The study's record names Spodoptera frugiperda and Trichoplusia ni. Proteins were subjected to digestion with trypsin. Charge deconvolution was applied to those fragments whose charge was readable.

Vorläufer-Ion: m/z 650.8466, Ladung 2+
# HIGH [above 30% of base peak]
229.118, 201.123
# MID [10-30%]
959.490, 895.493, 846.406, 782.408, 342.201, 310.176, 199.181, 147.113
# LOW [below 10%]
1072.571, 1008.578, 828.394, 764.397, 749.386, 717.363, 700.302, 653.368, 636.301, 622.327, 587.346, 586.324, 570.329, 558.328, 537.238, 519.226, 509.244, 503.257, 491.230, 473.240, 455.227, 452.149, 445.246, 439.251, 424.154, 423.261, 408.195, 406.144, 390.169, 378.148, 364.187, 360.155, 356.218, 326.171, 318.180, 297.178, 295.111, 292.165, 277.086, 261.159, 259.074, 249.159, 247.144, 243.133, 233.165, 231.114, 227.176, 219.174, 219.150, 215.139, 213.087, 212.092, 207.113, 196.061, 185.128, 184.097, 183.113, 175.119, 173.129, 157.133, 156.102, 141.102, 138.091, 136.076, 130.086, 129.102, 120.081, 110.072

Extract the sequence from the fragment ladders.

Since the precursor at m/z 650.8466 has charge 2+, its neutral mass is 1299.679 Da.

The y-ion series, read from the C-terminus, with a start of 19.018 (water plus a proton):
y1 147.113: +128.095 = K
y2 310.176: +163.063 = Y
y3 423.261: +113.085 = L/I
y4 570.329: +147.068 = F
y5 717.363: +147.034 = M(+15.99)
y6 846.406: +129.043 = E
y7 959.490: +113.084 = L/I
y8 1072.571: +113.081 = L/I
From the final y ion to the full peptide (MH+): 228.11 = a gap consistent with D + L/I, or E + V

b-ion series, N-terminus onward, starting at 1.007 (a proton):
b2 229.118: +228.111 = a gap consistent with D + L/I, or E + V, or M + P
b3 342.201: +113.083 = L/I

Combined: (228.111 Da)LLEM[Oxidation]FLYK. These steps give only the mass of each gap. Read L as L or I.

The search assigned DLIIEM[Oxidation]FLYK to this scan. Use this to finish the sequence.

228.111 Da is DL, whose residues add up to 228.111.
Peptide mass: 1299.678 Da (calculated).

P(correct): 99%
Marked peaks: 147.113 [y1], 310.176 [y2], 423.261 [y3], 570.329 [y4], 717.363 [y5], 846.406 [y6], 959.490 [y7], 1072.571 [y8], 229.118 [b2], 342.201 [b3], 129.102 [y1-H2O], 130.086 [y1-NH3], 292.165 [y2-H2O], 653.368 [y5-CH4SO], 782.408 [y6-CH4SO], 828.394 [y6-H2O], 895.493 [y7-CH4SO], 1008.578 [y8-CH4SO], 201.123 [a2], 199.181 [LI-CO internal], 215.139 [IE-CO internal], 227.176 [LI internal], 233.165 [FL-CO internal], 243.133 [IE internal], 259.074 [EM[Oxidation]-H2O internal], 261.159 [FL internal], 277.086 [EM[Oxidation] internal], 295.111 [M[Oxidation]F internal], 356.218 [IIE internal], 390.169 [IEM[Oxidation] internal], 406.144 [EM[Oxidation]F-H2O internal], 408.195 [M[Oxidation]FL internal], 424.154 [EM[Oxidation]F internal], 537.238 [IEM[Oxidation]F internal], 120.081 [imm. F], 136.076 [imm. Y]